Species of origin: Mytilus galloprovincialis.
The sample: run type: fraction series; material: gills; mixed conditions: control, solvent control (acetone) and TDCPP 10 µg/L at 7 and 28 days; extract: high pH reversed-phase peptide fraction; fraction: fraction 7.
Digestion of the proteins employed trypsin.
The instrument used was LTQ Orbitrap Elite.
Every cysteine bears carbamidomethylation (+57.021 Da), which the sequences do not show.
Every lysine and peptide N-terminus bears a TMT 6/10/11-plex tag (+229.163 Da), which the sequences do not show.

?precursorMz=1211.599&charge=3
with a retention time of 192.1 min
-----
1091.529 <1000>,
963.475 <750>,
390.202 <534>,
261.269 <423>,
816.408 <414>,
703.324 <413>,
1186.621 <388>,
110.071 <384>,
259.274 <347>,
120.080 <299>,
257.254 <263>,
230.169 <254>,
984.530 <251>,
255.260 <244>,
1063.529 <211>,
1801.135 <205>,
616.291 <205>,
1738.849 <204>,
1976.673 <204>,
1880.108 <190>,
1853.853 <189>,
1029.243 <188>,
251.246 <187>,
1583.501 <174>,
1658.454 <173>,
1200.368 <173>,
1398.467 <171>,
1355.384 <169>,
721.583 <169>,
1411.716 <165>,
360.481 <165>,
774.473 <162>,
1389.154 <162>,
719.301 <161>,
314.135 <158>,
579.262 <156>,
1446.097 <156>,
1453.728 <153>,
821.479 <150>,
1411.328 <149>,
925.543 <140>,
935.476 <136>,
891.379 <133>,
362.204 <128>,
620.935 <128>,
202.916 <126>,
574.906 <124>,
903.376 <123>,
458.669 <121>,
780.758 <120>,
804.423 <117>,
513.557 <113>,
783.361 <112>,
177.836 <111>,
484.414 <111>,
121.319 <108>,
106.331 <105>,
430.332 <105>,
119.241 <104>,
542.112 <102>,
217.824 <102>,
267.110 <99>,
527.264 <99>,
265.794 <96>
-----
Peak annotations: [(821.479, "y5"), (984.530, "y6 +Y"), (1186.621, "y8 +TT"), (390.202, "b1 +C"), (616.291, "b3 +PE"), (703.324, "b4 +S"), (816.408, "b5 +L"), (963.475, "b6 +F"), (1091.529, "b7 +Q"), (362.204, "a1"), (935.476, "a6"), (314.135, "internal PES"), (110.071, "H immonium"), (120.080, "F immonium"), (230.169, "tag ion")]
Top candidate: CPESLFQPSFLGMESAGIHETTYNSIMK (very likely)
Theoretical neutral mass: 3631.7767 Da | Matched intensity: 41%